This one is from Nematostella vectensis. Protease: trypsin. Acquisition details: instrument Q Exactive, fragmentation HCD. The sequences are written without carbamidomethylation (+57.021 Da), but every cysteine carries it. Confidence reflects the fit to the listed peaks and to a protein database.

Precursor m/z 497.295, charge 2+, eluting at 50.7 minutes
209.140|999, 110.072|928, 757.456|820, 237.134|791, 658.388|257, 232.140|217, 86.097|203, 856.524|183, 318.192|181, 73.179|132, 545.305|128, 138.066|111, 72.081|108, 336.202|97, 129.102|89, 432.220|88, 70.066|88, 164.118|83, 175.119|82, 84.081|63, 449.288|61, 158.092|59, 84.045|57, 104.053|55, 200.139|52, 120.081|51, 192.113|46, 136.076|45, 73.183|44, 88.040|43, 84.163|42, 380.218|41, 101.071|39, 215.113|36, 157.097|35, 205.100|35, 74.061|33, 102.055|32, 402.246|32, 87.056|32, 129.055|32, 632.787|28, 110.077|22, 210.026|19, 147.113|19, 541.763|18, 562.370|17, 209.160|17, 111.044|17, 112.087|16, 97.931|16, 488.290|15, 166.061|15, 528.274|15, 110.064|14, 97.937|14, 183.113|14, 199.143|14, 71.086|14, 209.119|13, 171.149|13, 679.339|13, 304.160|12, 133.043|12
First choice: HVVLLAEGR (prob. 0.99)
Mods: none | Chemical formula: C44H76N14O12 | Theoretical neutral mass: 992.5767 Da | Matched intensity: 78% | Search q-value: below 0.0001 | Species: Nematostella vectensis
Fragment ions: 72.081 is imm(V), 84.045 is imm(E-H2O), 86.097 is imm(L/I), 102.055 is imm(E), 110.072 is imm(H), 112.087 is imm(R-NH3), 158.092 is y1-NH3, 171.149 is VV-CO internal, 175.119 is y1, 199.143 is VV internal, 209.140 is a2, 215.113 is y2-NH3, 232.140 is y2, 237.134 is b2, 318.192 is b3-H2O, 336.202 is b3, 432.220 is y4, 449.288 is b4, 488.290 is precursor-H2O(2+), 528.274 is y5-NH3, 545.305 is y5, 562.370 is b5, 658.388 is y6, 757.456 is y7, 856.524 is y8